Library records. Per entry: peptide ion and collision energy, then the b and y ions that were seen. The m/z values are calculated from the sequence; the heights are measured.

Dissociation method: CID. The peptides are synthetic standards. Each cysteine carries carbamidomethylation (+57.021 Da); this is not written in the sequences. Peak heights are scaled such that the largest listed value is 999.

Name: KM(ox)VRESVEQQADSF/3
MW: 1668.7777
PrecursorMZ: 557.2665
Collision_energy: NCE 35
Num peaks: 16
166.086 50 y1+
253.118 100 y2+
368.145 30 y3+
375.206 20 b3+
423.729 30 b7++
439.182 20 y4+
488.250 70 b8++
531.307 20 b4+
567.241 10 y5+
616.309 440 b10++
651.827 549 b11++
660.350 20 b5+
695.299 20 y6+
709.341 619 b12++
752.857 999 b13++
771.349 30 y13++

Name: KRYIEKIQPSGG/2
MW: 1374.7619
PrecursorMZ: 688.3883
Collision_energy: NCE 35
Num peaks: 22
220.093 40 y3+
285.203 30 b2+
317.146 430 y4+
409.748 20 b6++
445.204 70 y5+
448.267 20 b3+
464.759 20 y9++
466.290 20 b7++
530.319 140 b8++
558.288 20 y6+
561.351 50 b4+
578.846 90 b9++
622.362 200 b10++
624.341 130 y11++
650.872 110 b11++
690.393 20 b5+
815.426 40 y8+
818.488 130 b6+
928.510 10 y9+
931.572 310 b7+
1059.631 999 b8+
1091.573 50 y10+

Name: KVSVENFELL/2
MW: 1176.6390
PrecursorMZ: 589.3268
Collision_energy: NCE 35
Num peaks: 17
228.171 20 b2+
245.186 230 y2+
315.203 20 b3+
374.229 40 y3+
414.271 170 b4+
467.237 50 b8++
521.297 70 y4+
523.779 999 b9++
543.314 130 b5+
635.340 50 y5+
657.357 80 b6+
764.383 110 y6+
804.425 180 b7+
863.451 30 y7+
933.468 859 b8+
950.483 60 y8+
1046.552 559 b9+

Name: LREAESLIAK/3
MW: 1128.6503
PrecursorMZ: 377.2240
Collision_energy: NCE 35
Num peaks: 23
147.113 63 y1+
166.121 32 y3++
200.121 48 b3++
218.150 222 y2+
222.663 111 y4++
235.640 127 b4++
266.179 254 y5++
270.192 79 b2+
300.161 666 b5++
331.234 999 y3+
343.677 270 b6++
399.235 79 b3+
400.219 380 b7++
444.318 285 y4+
456.761 111 b8++
470.272 190 b4+
492.280 48 b9++
508.790 380 y9++
531.350 666 y5+
599.315 270 b5+
660.393 63 y6+
686.347 143 b6+
799.431 48 b7+

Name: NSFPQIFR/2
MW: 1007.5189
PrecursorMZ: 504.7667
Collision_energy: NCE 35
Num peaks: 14
175.119 30 y1+
202.082 100 b2+
322.187 80 y2+
330.695 220 y5++
349.151 460 b3+
404.229 230 y6++
435.271 30 y3+
446.203 20 b4+
447.745 40 y7++
563.330 20 y4+
660.383 999 y5+
687.346 30 b6+
807.451 230 y6+
834.414 20 b7+

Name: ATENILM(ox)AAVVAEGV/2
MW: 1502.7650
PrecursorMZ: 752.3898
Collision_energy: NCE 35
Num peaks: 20
302.135 10 b3+
304.150 60 y3+
375.187 260 y4+
474.256 300 y5+
529.262 210 b5+
573.324 999 y6+
642.346 150 b6+
644.361 290 y7+
715.398 230 y8+
789.381 160 b7+
860.418 190 b8+
862.434 170 y9+
931.455 969 b9+
975.518 300 y10+
1030.524 539 b10+
1088.602 20 y11+
1129.592 569 b11+
1200.629 160 b12+
1202.645 50 y12+
1329.672 30 b13+